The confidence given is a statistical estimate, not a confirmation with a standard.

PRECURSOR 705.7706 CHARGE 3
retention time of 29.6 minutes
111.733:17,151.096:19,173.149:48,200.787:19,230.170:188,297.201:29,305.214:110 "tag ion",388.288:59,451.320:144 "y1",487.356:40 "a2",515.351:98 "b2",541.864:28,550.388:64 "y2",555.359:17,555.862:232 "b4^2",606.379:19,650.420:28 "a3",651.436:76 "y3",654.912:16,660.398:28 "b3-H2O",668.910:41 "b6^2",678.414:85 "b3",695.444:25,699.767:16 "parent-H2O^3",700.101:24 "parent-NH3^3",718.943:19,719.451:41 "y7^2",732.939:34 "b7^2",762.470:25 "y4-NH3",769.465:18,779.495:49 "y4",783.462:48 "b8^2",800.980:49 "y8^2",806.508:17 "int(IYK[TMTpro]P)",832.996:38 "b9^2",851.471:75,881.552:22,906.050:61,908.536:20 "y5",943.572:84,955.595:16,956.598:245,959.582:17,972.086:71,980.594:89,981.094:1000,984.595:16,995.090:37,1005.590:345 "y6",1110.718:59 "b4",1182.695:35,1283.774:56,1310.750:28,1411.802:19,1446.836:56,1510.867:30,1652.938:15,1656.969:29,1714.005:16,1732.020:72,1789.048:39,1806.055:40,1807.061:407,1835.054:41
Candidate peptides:
1. [TMTpro]-PIYK[TMTpro]PEQTVK[TMTpro]	very high, 99%
Formula: C80[13C]21H166N16[15N]6O25 | Theoretical neutral mass: 2114.2921 Da | Error: -1.0 ppm | Share of listed intensity explained: 35% | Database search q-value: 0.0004 | Source protein: Alpha-2-macroglobulin (A2M, Q7SIH1) | Taxon: Bos taurus | Precursor neutral mass: 2114.290 Da | Residues whose order the peaks leave open: P1-I2

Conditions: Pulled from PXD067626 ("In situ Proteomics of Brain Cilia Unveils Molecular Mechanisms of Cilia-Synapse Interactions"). The sample is from Mus musculus. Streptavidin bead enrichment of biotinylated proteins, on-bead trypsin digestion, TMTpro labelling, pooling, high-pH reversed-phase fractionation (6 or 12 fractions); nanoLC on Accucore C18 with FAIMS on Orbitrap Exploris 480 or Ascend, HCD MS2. The sample: extract: streptavidin-enriched biotinylated proteins; fraction: fraction 6. The peptides result from digestion with trypsin. The technique used to fragment the peptides was HCD.